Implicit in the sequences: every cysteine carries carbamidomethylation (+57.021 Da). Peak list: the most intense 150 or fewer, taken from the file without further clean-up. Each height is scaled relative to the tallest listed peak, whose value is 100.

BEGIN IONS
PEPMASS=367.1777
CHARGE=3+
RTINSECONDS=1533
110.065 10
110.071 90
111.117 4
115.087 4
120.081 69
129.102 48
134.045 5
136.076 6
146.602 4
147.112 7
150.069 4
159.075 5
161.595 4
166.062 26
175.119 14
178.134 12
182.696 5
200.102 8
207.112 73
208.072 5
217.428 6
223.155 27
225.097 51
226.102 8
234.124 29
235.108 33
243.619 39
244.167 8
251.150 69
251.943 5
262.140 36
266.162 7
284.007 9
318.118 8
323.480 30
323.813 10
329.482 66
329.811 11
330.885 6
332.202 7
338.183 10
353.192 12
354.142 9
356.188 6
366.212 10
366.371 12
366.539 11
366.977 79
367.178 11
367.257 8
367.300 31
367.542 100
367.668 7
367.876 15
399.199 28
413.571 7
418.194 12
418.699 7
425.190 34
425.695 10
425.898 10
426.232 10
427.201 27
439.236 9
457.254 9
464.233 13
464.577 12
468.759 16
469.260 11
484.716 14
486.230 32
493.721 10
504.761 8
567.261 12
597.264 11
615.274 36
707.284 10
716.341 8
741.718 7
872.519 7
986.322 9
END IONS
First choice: LHSFESHKD (firm, 99%)
Mods: none; Calculated mass: 1098.5094 Da; Mass error: +1.7 ppm; Matched intensity: 48%; Protein's organism: Homo sapiens
Interpreted peaks:
110.071,Imm-H
120.081,Imm-F
134.045,y1
200.102,y3^2+
223.155,a2
225.097,HS internal
226.102,HS internal iso1
234.124,b4-18^2+
235.108,y4-17^2+
243.619,y4^2+
251.150,b2
262.140,y2
266.162,HK internal
329.482,y8^3+
338.183,b3
353.192,SHK internal
354.142,ESH internal
367.178,parent^3+
399.199,y3
425.190,y7^2+
425.695,y7^2+ iso1
484.716,y8-18^2+
486.230,y4
493.721,y8^2+
597.264,y5-18
615.274,y5

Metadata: This sample is of Homo sapiens origin. Ions fragmented via HCD.